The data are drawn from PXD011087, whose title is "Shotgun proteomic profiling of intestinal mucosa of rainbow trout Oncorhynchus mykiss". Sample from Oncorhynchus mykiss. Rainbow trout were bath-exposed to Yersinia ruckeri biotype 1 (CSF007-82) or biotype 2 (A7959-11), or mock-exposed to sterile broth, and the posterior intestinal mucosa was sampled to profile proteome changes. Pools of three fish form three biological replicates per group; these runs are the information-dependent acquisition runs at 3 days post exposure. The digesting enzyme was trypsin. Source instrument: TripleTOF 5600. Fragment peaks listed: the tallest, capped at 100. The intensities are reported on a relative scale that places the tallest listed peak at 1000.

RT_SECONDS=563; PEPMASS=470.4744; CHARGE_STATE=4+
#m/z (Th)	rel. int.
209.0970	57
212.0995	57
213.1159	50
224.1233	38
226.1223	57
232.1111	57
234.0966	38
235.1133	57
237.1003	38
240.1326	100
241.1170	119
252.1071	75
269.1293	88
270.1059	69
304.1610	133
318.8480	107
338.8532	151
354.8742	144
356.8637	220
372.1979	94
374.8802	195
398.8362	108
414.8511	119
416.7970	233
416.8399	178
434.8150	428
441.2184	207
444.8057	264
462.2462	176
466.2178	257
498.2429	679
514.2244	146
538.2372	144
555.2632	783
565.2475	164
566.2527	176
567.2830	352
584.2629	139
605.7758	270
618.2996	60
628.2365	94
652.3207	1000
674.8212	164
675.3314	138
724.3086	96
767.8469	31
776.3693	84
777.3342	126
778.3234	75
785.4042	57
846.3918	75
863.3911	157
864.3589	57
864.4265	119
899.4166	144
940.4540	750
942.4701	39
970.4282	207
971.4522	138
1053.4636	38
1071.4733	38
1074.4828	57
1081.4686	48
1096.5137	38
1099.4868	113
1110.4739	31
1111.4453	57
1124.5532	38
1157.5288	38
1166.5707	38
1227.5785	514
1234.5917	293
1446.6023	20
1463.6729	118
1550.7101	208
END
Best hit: KEASDNTNRPNPGGHER
Certainty: very strong
Elemental formula: C74H119N29O29 | Calculated monoisotopic mass: 1877.8728 Da | Intensity explained: 50% | Bonds covered: 11 of 16 | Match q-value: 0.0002 | Observed mass: 1877.868 Da | Order taken from the database: E2-A3, N8-N11, E16-R17
Fragment annotation: 304.1610: y2, 441.2184: y3, 498.2429: y4, 555.2632: y5, 652.3207: y6, 567.2830: y10^2, 1234.5917: y11, 674.8212: y12^2, 1463.6729: y13, 1550.7101: y14, 584.2629: y16^3, 1227.5785: b11, 538.2372: y5-NH3, 269.1293: y5-H2O^2, 846.3918: y8-NH3, 240.1326: b2-H2O, 241.1170: b2-NH3, 514.2244: b5-NH3, 1096.5137: b10-NH3, 605.7758: b11-NH3^2, 466.2178: prec-NH3^4, 252.1071: int. GGH, 372.1979: int. TNR